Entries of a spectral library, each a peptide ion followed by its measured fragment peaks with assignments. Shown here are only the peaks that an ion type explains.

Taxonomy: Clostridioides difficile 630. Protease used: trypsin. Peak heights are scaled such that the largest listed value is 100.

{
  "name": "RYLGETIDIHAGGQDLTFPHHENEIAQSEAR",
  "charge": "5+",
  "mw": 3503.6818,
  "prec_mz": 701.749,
  "mz": [572.282, 590.293, 619.324, 661.331, 720.373, 744.312, 774.417, 833.457, 903.459, 911.110, 930.472, 948.488, 1017.505, 1061.572, 1128.542, 1146.551, 1198.635, 1269.667, 1283.610, 1366.156, 1420.665, 1511.773, 1517.724, 1608.787, 1626.802, 1664.792, 1739.891, 1765.843, 1840.936, 1988.008, 2488.223, 2713.288, 2915.422],
  "intensity": [2, 3, 2, 22, 3, 6, 5, 3, 3, 10, 3, 100, 6, 22, 3, 9, 8, 3, 2, 3, 3, 2, 9, 3, 35, 2, 7, 11, 5, 7, 2, 4, 3],
  "label": ["y5-H2O", "y5", "b5", "y6", "b6", "int(PHHENE)", "y7", "b7", "y8", "b24(3+)", "b8-H2O", "b8", "y9", "b9", "y10-H2O", "y10", "b10", "b11", "y11", "b24(2+)", "y12", "b14", "y13", "b15-H2O", "b15", "y14", "b16", "y15", "b17", "b18", "b22", "b24-H2O", "b26"]
}
Posterior probability: 99%

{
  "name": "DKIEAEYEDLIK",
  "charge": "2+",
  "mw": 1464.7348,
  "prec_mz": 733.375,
  "mz": [780.414, 909.459, 980.493, 1091.524, 1093.467, 1109.538, 1206.558, 1222.615, 1319.631, 1350.715, 1465.742],
  "intensity": [12, 9, 32, 22, 10, 46, 9, 84, 13, 6, 100],
  "label": ["y6", "y7", "y8", "y9-H2O", "b9", "y9", "b10", "y10", "b11", "y11", "p"]
}
Posterior probability: 99%